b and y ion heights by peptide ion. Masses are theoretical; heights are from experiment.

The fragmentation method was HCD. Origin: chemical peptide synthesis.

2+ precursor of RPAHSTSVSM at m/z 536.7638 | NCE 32
150.058 57 y1+
237.090 100 y2+
254.161 7 b2+
275.148 14 b5++
325.198 7 b3+
325.672 26 b6++
336.159 3 y3+
369.188 69 b7++
418.722 12 b8++
462.257 57 b4+
549.289 15 b5+
650.337 19 b6+
737.369 54 b7+
836.437 55 b8+
923.469 12 b9+

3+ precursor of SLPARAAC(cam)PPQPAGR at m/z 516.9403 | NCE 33
175.119 2 y1+
200.619 3 y4++
201.123 7 b2+
232.140 1 y2+
303.178 1 y3+
313.174 3 y6++
361.701 15 y7++
400.230 27 y4+
414.213 1 b8++
441.716 1 y8++
462.740 1 b9++
511.266 3 b10++
525.314 1 b5+
528.289 3 y5+
590.804 1 y11++
625.342 14 y6+
626.322 6 y12++
667.389 1 b7+
674.849 100 y13++
722.394 9 y7+
827.419 6 b8+
882.425 1 y8+
924.472 1 b9+
953.462 1 y9+
1024.499 1 y10+
1149.583 1 b11+

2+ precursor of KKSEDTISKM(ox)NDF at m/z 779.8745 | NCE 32
257.197 79 b2+
344.229 12 b3+
473.272 14 b4+
542.192 19 y4+
588.299 32 b5+
639.822 28 b11++
670.286 18 y5+
689.346 25 b6+
697.335 100 b12++
715.827 28 y12++
757.319 52 y6+
802.430 56 b7+
870.403 14 y7+
889.463 29 b8+
971.450 21 y8+
1017.557 49 b9+
1302.552 49 y11+

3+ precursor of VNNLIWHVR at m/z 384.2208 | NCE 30
175.119 21 y1+
206.127 4 y3++
214.119 9 b2+
274.187 12 y2+
299.166 11 y4++
328.162 3 b3+
355.708 6 y5++
411.246 35 y3+
412.250 9 y6++
441.246 1 b4+
526.293 3 y8++
597.326 100 y4+
710.410 54 y5+
823.494 12 y6+
937.537 1 y7+

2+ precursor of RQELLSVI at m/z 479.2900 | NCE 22
132.102 49 y1+
231.170 20 y2+
264.150 1 b4++
285.167 1 b2+
318.202 5 y3+
320.692 4 b5++
364.208 15 b6++
413.743 3 b7++
414.210 2 b3+
431.286 1 y4+
527.294 12 b4+
640.378 31 b5+
727.410 76 b6+
826.478 100 b7+